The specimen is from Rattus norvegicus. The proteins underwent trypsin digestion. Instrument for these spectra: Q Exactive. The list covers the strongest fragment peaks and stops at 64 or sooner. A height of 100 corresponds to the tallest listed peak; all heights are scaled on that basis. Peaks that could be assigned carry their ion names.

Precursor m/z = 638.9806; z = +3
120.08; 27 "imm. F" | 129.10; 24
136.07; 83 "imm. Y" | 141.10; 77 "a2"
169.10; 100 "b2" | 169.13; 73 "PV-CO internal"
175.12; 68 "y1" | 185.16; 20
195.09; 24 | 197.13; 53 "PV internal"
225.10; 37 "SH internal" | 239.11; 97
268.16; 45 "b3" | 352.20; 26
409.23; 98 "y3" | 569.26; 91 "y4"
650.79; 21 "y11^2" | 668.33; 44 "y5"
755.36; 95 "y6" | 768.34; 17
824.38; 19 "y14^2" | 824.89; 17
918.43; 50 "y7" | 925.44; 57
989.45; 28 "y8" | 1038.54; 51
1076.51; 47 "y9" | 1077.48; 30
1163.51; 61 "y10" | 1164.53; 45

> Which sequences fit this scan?
APVIFSHSSAYSVC(cam)PHR
Estimated probability: 99%